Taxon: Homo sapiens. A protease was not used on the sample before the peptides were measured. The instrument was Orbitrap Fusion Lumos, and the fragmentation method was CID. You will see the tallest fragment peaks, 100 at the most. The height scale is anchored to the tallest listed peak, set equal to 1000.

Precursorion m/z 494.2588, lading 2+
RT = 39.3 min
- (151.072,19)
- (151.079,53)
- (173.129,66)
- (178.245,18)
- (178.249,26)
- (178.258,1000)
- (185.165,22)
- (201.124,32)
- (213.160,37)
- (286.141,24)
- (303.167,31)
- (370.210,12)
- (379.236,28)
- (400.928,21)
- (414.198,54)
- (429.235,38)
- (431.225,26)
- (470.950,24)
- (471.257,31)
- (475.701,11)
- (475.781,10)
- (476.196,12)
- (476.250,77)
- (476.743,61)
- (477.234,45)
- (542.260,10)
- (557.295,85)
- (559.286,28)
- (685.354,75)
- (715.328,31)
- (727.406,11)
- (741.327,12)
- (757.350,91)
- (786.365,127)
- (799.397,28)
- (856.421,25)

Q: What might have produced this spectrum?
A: VLSEQQNGL - 99%

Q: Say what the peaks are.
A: 185.165 (a(2)), 213.160 (b(2)), 286.141 (y(3)-NH3), 303.167 (y(3)), 414.198 (y(4)-NH3), 429.235 (b(4)), 431.225 (y(4)), 542.260 (y(5)-NH3), 557.295 (b(5)), 559.286 (y(5)), 685.354 (b(6)), 757.350 (y(7)-H2O), 799.397 (b(7)), 856.421 (b(8))